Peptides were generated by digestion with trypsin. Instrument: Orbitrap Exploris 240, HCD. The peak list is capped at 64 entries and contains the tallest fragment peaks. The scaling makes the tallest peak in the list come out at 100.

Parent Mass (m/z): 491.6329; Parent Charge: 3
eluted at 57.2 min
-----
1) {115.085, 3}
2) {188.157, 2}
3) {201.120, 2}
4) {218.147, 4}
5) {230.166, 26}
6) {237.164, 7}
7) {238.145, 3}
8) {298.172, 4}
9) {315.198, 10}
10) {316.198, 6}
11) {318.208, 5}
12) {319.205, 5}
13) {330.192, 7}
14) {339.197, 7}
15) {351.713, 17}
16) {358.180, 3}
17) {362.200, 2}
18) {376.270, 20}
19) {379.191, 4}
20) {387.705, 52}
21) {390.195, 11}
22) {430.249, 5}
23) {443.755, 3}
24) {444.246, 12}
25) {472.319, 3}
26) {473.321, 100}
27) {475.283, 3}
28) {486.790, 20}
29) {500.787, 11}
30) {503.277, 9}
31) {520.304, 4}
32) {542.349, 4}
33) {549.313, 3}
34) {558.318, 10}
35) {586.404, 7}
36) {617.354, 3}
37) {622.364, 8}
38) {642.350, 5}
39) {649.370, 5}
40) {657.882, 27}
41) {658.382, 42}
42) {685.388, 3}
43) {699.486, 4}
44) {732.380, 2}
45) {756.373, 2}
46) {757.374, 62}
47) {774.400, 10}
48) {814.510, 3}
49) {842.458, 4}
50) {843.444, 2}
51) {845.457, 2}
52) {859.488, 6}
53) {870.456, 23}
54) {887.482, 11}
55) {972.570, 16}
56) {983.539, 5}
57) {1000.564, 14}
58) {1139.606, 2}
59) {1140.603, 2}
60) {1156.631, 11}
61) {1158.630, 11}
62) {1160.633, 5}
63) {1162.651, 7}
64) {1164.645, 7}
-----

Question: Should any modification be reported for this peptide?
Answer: Yes, record a TMT 6/10/11-plex tag on the N-terminus, carbamidomethylation on C1 and a TMT 6/10/11-plex tag on K8.

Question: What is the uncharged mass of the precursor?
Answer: Using (m/z − 1.00728) × 3, the mass is 1471.877 Da.

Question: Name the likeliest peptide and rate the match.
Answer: [+229.1629]-C[+57.0215]IRDLIPK[+229.1629]
Match probability: 99%
Close rivals: none

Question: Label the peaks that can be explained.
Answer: 473.321 is y2, 757.374 is b4-NH3, 387.705 is b4(2+), 230.166 is cleaved tag, 870.456 is b5-NH3, 376.270 is y1, 972.570 is a6, 1000.564 is b6, 444.246 is b5(2+), 390.195 is b1, 500.787 is b6(2+), 887.482 is b5, 774.400 is b4, 503.277 is b2, 237.164 is y2(2+), 330.192 is b3(2+), 586.404 is y3, 859.488 is a5, 983.539 is b6-NH3, 642.350 is b3-NH3, 699.486 is y4, 379.191 is b4-NH3(2+), 542.349 is y7(2+), 814.510 is y5, 549.313 is b7(2+), 475.283 is a2, 362.200 is a1

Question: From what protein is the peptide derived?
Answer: Dynamin-3 (Dnm3, Q8BZ98), residues 670 to 677.

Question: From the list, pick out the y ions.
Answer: y1, y2, y3, y4, y5 and y7.

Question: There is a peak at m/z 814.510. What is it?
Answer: m/z 814.510 represents y5, namely the last 5 residues (DLIPK), charge 1+.